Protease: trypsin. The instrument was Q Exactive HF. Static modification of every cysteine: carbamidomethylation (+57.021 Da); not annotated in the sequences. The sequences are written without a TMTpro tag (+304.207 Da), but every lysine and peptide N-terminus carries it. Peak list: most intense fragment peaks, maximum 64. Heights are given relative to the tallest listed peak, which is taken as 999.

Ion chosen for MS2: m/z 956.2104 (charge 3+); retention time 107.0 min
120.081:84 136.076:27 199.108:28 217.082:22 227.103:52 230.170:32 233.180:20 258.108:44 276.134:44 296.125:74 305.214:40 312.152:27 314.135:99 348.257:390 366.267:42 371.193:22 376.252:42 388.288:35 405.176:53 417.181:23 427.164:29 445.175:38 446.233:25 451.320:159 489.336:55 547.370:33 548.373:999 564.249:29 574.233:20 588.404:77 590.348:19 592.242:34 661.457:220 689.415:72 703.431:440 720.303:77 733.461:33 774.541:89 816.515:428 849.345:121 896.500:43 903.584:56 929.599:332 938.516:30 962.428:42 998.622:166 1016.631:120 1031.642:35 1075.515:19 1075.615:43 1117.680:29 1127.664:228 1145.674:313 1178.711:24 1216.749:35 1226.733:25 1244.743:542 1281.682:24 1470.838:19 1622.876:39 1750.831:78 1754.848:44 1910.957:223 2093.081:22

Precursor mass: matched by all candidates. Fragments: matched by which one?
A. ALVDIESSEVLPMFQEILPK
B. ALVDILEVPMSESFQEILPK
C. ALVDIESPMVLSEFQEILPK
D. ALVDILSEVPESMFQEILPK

Option D.

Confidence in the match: 0.99
Peak labels: 120.081 -> imm(F); 199.108 -> int. PE-28; 217.082 -> int. SE; 227.103 -> int. PE; 258.108 -> int. QE; 276.134 -> int. FQ; 296.125 -> int. PES-18; 305.214 -> cleaved tag; 314.135 -> int. PES; 348.257 -> a1; 371.193 -> int. QEI; 376.252 -> b1; 405.176 -> int. FQE; 445.175 -> int. PESM; 451.320 -> y1; 489.336 -> b2; 548.373 -> y2; 588.404 -> b3; 592.242 -> int. PESMF; 661.457 -> y3; 703.431 -> b4; 720.303 -> int. PESMFQ; 774.541 -> y4; 816.515 -> b5; 903.584 -> y5; 929.599 -> b6; 998.622 -> b7-18; 1016.631 -> b7; 1031.642 -> y6; 1117.680 -> a8; 1127.664 -> b8-18; 1145.674 -> b8; 1178.711 -> y7; 1216.749 -> a9; 1226.733 -> b9-18; 1244.743 -> b9; 1470.838 -> b11; 1622.876 -> y11; 2093.081 -> b16